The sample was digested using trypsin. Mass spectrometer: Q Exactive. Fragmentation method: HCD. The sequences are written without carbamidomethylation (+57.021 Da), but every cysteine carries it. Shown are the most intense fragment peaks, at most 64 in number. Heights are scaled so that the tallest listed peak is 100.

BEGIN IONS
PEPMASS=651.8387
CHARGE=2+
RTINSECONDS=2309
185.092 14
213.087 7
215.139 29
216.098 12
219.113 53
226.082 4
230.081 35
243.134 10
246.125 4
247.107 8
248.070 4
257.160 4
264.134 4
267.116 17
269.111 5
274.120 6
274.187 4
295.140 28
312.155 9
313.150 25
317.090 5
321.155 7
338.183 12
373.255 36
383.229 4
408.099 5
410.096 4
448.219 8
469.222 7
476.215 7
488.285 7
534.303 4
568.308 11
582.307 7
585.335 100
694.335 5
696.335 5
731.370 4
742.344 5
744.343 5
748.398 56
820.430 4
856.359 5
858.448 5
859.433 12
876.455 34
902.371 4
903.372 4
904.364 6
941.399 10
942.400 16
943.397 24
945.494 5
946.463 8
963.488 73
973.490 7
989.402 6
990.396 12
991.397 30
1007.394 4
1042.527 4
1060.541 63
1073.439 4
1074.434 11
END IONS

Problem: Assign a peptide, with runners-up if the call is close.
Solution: LEPSQYPDVVR - 99%

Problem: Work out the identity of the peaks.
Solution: int. PS = 185.092; int. PD = 213.087; a2 = 215.139; int. SQ = 216.098; b2 = 243.134; y2-NH3 = 257.160; y2 = 274.187; int. PSQ-H2O = 295.140; int. PDV = 312.155; int. PSQ = 313.150; y3 = 373.255; int. PSQY = 476.215; y4 = 488.285; y5-NH3 = 568.308; y5 = 585.335; y6-NH3 = 731.370; y6 = 748.398; y7-H2O = 858.448; y7-NH3 = 859.433; y7 = 876.455; y8-NH3 = 946.463; y8 = 963.488; y9-H2O = 1042.527; y9 = 1060.541
Another precursor seems to contribute: YM[Oxidation]SCCLMYR (2+), giving y2 = 338.183; y3 = 469.222; y4 = 582.307; y6 = 902.371; y7 = 989.402